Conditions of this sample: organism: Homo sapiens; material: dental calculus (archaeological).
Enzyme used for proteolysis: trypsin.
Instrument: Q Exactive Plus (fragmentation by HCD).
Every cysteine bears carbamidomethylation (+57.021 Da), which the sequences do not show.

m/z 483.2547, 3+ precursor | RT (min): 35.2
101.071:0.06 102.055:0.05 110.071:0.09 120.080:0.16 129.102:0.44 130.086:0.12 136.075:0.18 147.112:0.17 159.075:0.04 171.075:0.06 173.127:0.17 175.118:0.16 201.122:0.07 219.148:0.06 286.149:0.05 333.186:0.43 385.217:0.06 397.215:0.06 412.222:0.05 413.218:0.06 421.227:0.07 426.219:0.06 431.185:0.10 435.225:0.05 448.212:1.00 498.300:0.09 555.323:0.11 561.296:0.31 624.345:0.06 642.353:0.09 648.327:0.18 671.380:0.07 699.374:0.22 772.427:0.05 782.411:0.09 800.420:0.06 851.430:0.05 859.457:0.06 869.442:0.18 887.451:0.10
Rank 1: ERVIGSGTSLDSAR, probability 99%
PTMs: none | Elemental formula: C58H102N20O23 | Calculated mass: 1446.7427 Da | Explained intensity: 70% | Bond coverage: 11 of 13 | Measured neutral mass: 1446.742 Da
Marked peaks: 175.118 is y1+ +R | 333.186 is y3+ +SA | 448.212 is y4+ +D | 561.296 is y5+ +L | 648.327 is y6+ +S | 286.149 is b2+ +ER | 385.217 is b3+ +V | 498.300 is b4+ +I | 555.323 is b5+ +G | 642.353 is b6+ +S | 699.374 is b7+ +G | 800.420 is b8+ +T | 887.451 is b9+ +S | 431.185 is y4-NH3+ | 624.345 is b6-H2O+ | 782.411 is b8-H2O+ | 869.442 is b9-H2O+ | 435.225 is b9-H2O++ | 102.055 is a1+ | 671.380 is a7+ | 772.427 is a8+ | 859.457 is a9+ | 159.075 is int. GT | 173.127 is int. SL-CO | 201.122 is int. SL